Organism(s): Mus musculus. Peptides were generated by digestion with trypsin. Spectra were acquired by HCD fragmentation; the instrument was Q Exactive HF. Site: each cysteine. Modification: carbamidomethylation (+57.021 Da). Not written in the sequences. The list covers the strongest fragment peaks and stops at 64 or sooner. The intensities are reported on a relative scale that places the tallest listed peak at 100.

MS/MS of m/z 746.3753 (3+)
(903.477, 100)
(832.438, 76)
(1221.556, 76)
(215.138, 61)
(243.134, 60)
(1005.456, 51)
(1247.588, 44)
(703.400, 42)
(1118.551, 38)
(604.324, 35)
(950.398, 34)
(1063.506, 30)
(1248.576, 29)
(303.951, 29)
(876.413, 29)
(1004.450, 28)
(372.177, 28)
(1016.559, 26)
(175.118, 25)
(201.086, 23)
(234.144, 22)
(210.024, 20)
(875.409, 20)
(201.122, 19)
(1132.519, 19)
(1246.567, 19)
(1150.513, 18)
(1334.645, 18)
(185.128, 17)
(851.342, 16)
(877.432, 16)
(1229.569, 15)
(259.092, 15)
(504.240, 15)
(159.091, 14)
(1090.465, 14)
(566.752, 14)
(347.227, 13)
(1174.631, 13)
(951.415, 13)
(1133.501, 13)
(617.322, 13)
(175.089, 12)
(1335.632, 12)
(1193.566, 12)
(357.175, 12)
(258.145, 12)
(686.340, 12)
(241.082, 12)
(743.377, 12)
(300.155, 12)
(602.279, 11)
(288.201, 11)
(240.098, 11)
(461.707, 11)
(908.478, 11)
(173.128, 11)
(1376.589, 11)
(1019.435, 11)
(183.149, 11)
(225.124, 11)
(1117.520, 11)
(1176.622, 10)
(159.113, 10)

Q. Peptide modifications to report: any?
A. No.

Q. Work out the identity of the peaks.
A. 234.144 = y2 +SK, 347.227 = y3 +L, 604.324 = y5 +EQ, 703.400 = y6 +V, 832.438 = y7 +E, 903.477 = y8 +A, 1016.559 = y9 +L, 1174.631 = y11 +SA, 851.342 = b7, 950.398 = b8 +V, 1063.506 = b9 +L, 1150.513 = b10 +S, 1221.556 = b11 +A, 1334.645 = b12 +L, 1132.519 = b10-H2O, 1133.501 = b10-NH3, 566.752 = b10-H2O 2+, 602.279 = b11-H2O 2+, 175.089 = a2, 1193.566 = a11, 173.128 = internal LS-CO, 185.128 = internal AL, 201.086 = internal AE, 201.122 = internal LS, 300.155 = internal AEV, 357.175 = internal VEQ

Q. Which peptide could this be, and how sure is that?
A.
  AMDFDRDVLSALAEVEQLSK, secure
Likely also present: IEELEEEIEAER, charge 2, m/z 744.86; its peaks: 175.118 = y1, 243.134 = b2, 372.177 = b3, 504.240 = y4, 617.322 = y5, 875.409 = y7, 1004.450 = y8